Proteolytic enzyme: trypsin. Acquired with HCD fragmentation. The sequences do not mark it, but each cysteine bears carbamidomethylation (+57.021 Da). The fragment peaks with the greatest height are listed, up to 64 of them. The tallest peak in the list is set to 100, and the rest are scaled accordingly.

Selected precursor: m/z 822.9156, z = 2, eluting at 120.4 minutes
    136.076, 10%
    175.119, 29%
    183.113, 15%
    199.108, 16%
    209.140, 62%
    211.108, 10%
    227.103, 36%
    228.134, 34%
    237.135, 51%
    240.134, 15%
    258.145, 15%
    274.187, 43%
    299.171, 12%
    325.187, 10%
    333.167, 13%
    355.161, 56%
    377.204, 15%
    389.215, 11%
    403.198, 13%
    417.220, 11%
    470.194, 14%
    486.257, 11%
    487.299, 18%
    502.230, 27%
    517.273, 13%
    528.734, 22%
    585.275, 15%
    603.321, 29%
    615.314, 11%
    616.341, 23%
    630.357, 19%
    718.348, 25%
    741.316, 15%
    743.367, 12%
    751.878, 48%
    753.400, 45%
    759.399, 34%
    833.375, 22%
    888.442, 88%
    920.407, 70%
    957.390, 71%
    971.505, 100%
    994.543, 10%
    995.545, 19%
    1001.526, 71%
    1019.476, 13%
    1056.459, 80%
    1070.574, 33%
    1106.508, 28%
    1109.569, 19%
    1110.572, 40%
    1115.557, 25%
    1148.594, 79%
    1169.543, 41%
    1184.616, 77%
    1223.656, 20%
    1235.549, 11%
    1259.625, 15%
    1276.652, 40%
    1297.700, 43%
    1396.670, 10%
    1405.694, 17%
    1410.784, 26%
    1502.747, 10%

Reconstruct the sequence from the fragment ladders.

The precursor appears at m/z 822.9156 with charge 2+; its neutral mass is 1643.817 Da.

y series, C-terminal end first, starting from the mass of water plus a proton (19.018):
y1 175.119: +156.101 = R
y2 274.187: +99.068 = V
y3 389.215: +115.028 = D
y4 517.273: +128.058 = Q
y5 630.357: +113.084 = L/I
y6 759.399: +129.042 = E
y7 888.442: +129.043 = E
y8 1001.526: +113.084 = L/I
y9 1148.594: +147.068 = F
y10 1276.652: +128.058 = Q
y11 1405.694: +129.042 = E
y12 1502.747: +97.053 = P
Whole peptide (MH+) minus the last y ion: 142.08 = a mass that would fit A + A

Partial sequence: [142.08]PEQFLEELQDVR. Leu and Ile weigh the same, so both are written L.

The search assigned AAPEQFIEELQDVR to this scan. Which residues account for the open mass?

AA accounts for the 142.08 gap (calc. 142.074).
Whole peptide: calculated 1643.816 Da, measured 1643.817.

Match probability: 0.99
Peaks accounted for: y1 +R at 175.119, y2 +V at 274.187, y3 +D at 389.215, y4 +Q at 517.273, y5 +L at 630.357, y6 +E at 759.399, y7 +E at 888.442, y8 +I at 1001.526, y9 +F at 1148.594, y10 +Q at 1276.652, y11 +E at 1405.694, y12 +P at 1502.747, y12^2 at 751.878, b3 +AAP at 240.134, y10-17 at 1259.625, y12-17^2 at 743.367, int PEQ at 355.161, int PEQF at 502.230, int PEQFI at 615.314
Probable second peptide in the scan: HVNTSSDSEVLLNVFAHELAQR (3+), giving b2 at 237.135, y4 at 487.299, y5 at 616.341, b7 at 741.316, y6 at 753.400, b9 at 957.390, y8 at 971.505, b10 at 1056.459, y9 at 1070.574, b11 at 1169.543, y10 at 1184.616, y11 at 1297.700, b13 at 1396.670, y12 at 1410.784